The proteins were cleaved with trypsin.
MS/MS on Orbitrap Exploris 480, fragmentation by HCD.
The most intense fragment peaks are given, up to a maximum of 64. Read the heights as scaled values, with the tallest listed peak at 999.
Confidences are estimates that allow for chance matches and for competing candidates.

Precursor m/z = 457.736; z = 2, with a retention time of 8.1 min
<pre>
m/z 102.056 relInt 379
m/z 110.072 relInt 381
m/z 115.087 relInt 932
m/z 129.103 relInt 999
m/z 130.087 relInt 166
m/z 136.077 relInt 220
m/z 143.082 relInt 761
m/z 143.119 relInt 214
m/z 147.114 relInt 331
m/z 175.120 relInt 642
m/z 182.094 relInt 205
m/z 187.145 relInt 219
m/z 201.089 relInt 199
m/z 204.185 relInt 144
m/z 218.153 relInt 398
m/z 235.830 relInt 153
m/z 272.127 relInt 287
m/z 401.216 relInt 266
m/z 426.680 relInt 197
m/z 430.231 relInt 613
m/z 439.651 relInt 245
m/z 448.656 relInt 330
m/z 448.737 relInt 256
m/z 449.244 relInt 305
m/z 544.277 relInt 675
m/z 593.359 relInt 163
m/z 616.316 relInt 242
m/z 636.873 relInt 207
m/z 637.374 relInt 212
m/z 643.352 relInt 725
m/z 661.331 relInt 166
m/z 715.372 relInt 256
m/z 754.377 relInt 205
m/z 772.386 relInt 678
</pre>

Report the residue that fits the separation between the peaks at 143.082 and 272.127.
A residue mass of 129.043, that of glutamate (E), matches the observed gap of 129.045.

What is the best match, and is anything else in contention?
{"AAEVNPDAK": "99%"}

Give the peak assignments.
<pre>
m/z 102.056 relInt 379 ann imm(E)
m/z 110.072 relInt 381 ann ?
m/z 115.087 relInt 932 ann a2
m/z 129.103 relInt 999 ann y1-H2O
m/z 130.087 relInt 166 ann y1-NH3
m/z 136.077 relInt 220 ann ?
m/z 143.082 relInt 761 ann b2
m/z 143.119 relInt 214 ann ?
m/z 147.114 relInt 331 ann y1
m/z 175.120 relInt 642 ann ?
m/z 182.094 relInt 205 ann ?
m/z 187.145 relInt 219 ann ?
m/z 201.089 relInt 199 ann int(AE)
m/z 204.185 relInt 144 ann ?
m/z 218.153 relInt 398 ann y2
m/z 235.830 relInt 153 ann ?
m/z 272.127 relInt 287 ann b3
m/z 401.216 relInt 266 ann ?
m/z 426.680 relInt 197 ann ?
m/z 430.231 relInt 613 ann y4
m/z 439.651 relInt 245 ann ?
m/z 448.656 relInt 330 ann ?
m/z 448.737 relInt 256 ann p-H2O^2+
m/z 449.244 relInt 305 ann ?
m/z 544.277 relInt 675 ann y5
m/z 593.359 relInt 163 ann ?
m/z 616.316 relInt 242 ann ?
m/z 636.873 relInt 207 ann ?
m/z 637.374 relInt 212 ann ?
m/z 643.352 relInt 725 ann y6
m/z 661.331 relInt 166 ann ?
m/z 715.372 relInt 256 ann ?
m/z 754.377 relInt 205 ann y7-H2O
m/z 772.386 relInt 678 ann y7
</pre>